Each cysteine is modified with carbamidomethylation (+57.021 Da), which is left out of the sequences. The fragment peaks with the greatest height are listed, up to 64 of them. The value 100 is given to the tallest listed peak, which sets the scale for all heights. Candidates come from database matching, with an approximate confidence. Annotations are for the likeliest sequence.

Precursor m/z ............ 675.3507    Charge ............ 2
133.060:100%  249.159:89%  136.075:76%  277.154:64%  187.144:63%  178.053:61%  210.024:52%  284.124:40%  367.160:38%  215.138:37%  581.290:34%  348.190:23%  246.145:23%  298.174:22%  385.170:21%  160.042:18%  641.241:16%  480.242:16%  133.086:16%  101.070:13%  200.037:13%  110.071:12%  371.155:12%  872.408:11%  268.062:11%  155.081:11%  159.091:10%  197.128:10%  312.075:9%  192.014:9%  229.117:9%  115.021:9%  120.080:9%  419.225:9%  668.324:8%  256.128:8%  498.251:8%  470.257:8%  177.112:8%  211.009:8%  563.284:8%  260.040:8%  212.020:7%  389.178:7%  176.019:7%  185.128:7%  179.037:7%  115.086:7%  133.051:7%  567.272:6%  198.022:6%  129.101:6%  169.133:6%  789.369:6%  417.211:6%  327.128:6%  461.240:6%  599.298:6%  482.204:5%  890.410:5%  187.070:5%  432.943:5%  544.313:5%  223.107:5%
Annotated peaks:
133.06 y1
246.15 y2
277.15 b2
348.19 b3
419.23 b4
789.37 b8
890.41 b9
229.12 y2-NH3
872.41 b9-H2O
249.16 a2
256.13 int(ASP)
284.12 int(PGE)
371.16 int(SPGE)
385.17 int(PGET)
498.25 int(PGETI)
599.30 int(PGETIT)
136.08 Y immonium
Ranking:
#1 YLAASPGETITIN: very high
Elemental formula: C60H96N14O21
Theoretical neutral mass: 1348.6874 Da
Share of listed intensity explained: 44%
Bond coverage: 7 of 12
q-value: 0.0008
Precursor neutral mass: 1348.687 Da
Specificity: one end was not made by the enzyme
Residues whose order the peaks leave open: Y1-L2, S5-E8, I10-T11

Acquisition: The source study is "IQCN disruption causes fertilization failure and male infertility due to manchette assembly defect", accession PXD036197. Source organism: Mus musculus. The sample: strain: C57BL/6J; material: testis; time: 8 weeks of age; extract: calmodulin immunoprecipitation eluate. Digestion: trypsin. Mass spectrometer used: Q Exactive HF. Fragment m/z values are singly charged equivalents where a charge could be assigned, and as recorded otherwise.